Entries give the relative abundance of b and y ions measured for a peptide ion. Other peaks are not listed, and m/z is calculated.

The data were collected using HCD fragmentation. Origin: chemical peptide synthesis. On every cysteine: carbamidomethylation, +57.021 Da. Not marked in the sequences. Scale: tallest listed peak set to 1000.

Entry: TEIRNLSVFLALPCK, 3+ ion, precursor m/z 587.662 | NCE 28
- 147.113[27] (y1)
- 231.098[68] (b2)
- 307.143[63] (y2)
- 351.204[42] (y6^2+)
- 364.208[22] (b6^2+)
- 404.196[1000] (y3)
- 407.725[86] (b7^2+)
- 424.739[46] (y7^2+)
- 457.259[55] (b8^2+)
- 500.283[24] (b4)
- 517.280[327] (y4)
- 530.793[110] (b9^2+)
- 587.335[136] (b10^2+)
- 588.317[938] (y5)
- 614.326[31] (b5)
- 622.854[12] (b11^2+)
- 701.401[361] (y6)
- 709.403[9] (y12^2+)
- 727.410[59] (b6)
- 765.945[72] (y13^2+)
- 814.442[262] (b7)
- 830.466[26] (y14^2+)
- 848.470[322] (y7)
- 913.510[671] (b8)
- 947.538[61] (y8)
- 1034.570[14] (y9)
- 1060.579[384] (b9)
- 1173.663[13] (b10)
- 1244.700[36] (b11)

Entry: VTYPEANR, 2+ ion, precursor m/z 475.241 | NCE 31
- 175.119[39] (y1)
- 201.123[134] (b2)
- 289.162[10] (y2)
- 293.651[466] (y5^2+)
- 360.199[126] (y3)
- 364.187[2] (b3)
- 375.182[111] (y6^2+)
- 489.242[124] (y4)
- 586.294[1000] (y5)
- 749.358[320] (y6)
- 850.405[117] (y7)

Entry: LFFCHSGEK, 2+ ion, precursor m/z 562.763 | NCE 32
- 147.113[92] (y1)
- 261.160[327] (b2)
- 276.155[11] (y2)
- 279.138[11] (y5^2+)
- 333.177[60] (y3)
- 359.153[45] (y6^2+)
- 408.228[24] (b3)
- 420.209[194] (y4)
- 432.687[354] (y7^2+)
- 506.221[444] (y8^2+)
- 557.268[265] (y5)
- 568.259[6] (b4)
- 705.318[14] (b5)
- 717.298[417] (y6)
- 792.350[15] (b6)
- 849.371[12] (b7)
- 864.367[1000] (y7)
- 978.414[31] (b8)
- 1011.435[244] (y8)

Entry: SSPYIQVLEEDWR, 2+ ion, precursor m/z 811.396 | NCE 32
- 175.071[34] (b2)
- 175.119[92] (y1)
- 272.124[92] (b3)
- 361.198[983] (y2)
- 435.187[200] (b4)
- 476.225[93] (y3)
- 548.271[78] (b5)
- 605.268[157] (y4)
- 676.330[32] (b6)
- 724.364[173] (y11^2+)
- 734.310[312] (y5)
- 767.880[11] (y12^2+)
- 775.398[25] (b7)
- 847.394[726] (y6)
- 946.463[662] (y7)
- 1074.521[1000] (y8)
- 1187.605[589] (y9)
- 1350.669[197] (y10)
- 1447.722[100] (y11)

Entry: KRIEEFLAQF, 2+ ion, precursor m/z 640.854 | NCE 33
- 166.086[425] (y1)
- 294.145[225] (y2)
- 365.182[47] (y3)
- 402.224[115] (b6^2+)
- 458.766[236] (b7^2+)
- 494.285[140] (b8^2+)
- 527.330[89] (b4)
- 558.314[109] (b9^2+)
- 656.373[260] (b5)
- 803.441[472] (b6)
- 916.525[729] (b7)
- 987.562[1000] (b8)
- 1115.621[139] (b9)

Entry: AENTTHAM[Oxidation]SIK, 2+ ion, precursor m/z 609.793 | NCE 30
- 147.113[926] (y1)
- 201.087[1000] (b2)
- 315.130[177] (b3)
- 347.229[143] (y3)
- 494.264[156] (y4)
- 509.753[790] (y9^2+)
- 565.301[443] (y5)
- 574.274[140] (y10^2+)
- 654.284[150] (b6)
- 702.360[723] (y6)
- 803.408[443] (y7)
- 959.389[155] (b9)
- 1018.499[323] (y9)

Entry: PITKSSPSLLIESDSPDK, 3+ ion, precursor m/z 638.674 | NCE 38
- 147.113[160] (y1)
- 211.144[159] (b2)
- 262.140[203] (y2)
- 312.192[112] (b3)
- 356.205[30] (b7^2+)
- 359.193[1000] (y3)
- 399.721[55] (b8^2+)
- 440.287[84] (b4)
- 446.225[584] (y4)
- 456.263[118] (b9^2+)
- 512.805[15] (b10^2+)
- 527.319[74] (b5)
- 561.251[119] (y5)
- 614.351[112] (b6)
- 648.284[513] (y6)
- 777.326[727] (y7)
- 798.436[178] (b8)
- 890.410[539] (y8)
- 911.520[364] (b9)
- 1003.494[156] (y9)
- 1024.604[138] (b10)
- 1116.578[12] (y10)
- 1203.610[14] (y11)
- 1300.663[11] (y12)

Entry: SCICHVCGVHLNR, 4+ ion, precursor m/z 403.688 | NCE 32
- 175.119[282] (y1)
- 201.627[11] (y3^2+)
- 248.070[322] (b2)
- 270.156[693] (y4^2+)
- 289.162[342] (y2)
- 318.836[8] (y8^3+)
- 319.690[50] (y5^2+)
- 329.625[9] (b5^2+)
- 348.201[99] (y6^2+)
- 361.154[20] (b3)
- 364.522[487] (y9^3+)
- 379.160[48] (b6^2+)
- 402.246[1000] (y3)
- 417.866[743] (y10^3+)
- 428.216[539] (y7^2+)
- 455.561[149] (y11^3+)
- 477.751[372] (y8^2+)
- 508.904[73] (y12^3+)
- 539.305[791] (y4)
- 546.280[618] (y9^2+)
- 626.295[361] (y10^2+)
- 638.373[86] (y5)
- 658.244[15] (b5)
- 682.837[14] (y11^2+)
- 695.395[376] (y6)
- 757.312[7] (b6)
- 855.425[657] (y7)
- 954.494[318] (y8)
- 974.364[12] (b8)
- 1091.553[8] (y9)

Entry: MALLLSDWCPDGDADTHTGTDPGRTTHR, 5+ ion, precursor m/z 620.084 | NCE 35
- 175.119[161] (y1)
- 203.085[98] (b2)
- 243.137[23] (y6^3+)
- 312.178[10] (y2)
- 316.169[132] (b3)
- 412.728[1000] (y7^2+)
- 413.226[436] (y3)
- 429.253[96] (b4)
- 479.571[11] (y13^3+)
- 514.273[13] (y4)
- 542.337[50] (b5)
- 549.276[58] (y10^2+)
- 598.942[31] (y17^3+)
- 599.800[64] (y11^2+)
- 629.369[13] (b6)
- 637.284[51] (y18^3+)
- 668.329[70] (y12^2+)
- 669.635[168] (y19^3+)
- 718.853[71] (y13^2+)
- 744.396[37] (b7)
- 776.367[35] (y14^2+)
- 811.885[49] (y15^2+)
- 824.449[110] (y7)
- 869.399[18] (y16^2+)
- 897.909[43] (y17^2+)
- 930.475[18] (b8)
- 955.423[50] (y18^2+)
- 1003.949[24] (y19^2+)

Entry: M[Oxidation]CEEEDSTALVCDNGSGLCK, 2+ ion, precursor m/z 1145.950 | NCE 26
- 307.143[115] (y2)
- 308.073[76] (b2)
- 477.249[91] (y4)
- 695.201[95] (b5)
- 735.345[74] (y7)
- 810.228[99] (b6)
- 850.372[100] (y8)
- 998.308[92] (b8)
- 1010.403[1000] (y9)
- 1069.345[235] (b9)
- 1109.471[632] (y10)
- 1182.429[223] (b10)
- 1222.555[367] (y11)
- 1281.497[175] (b11)
- 1293.593[222] (y12)
- 1394.640[79] (y13)
- 1481.672[96] (y14)
- 1596.699[101] (y15)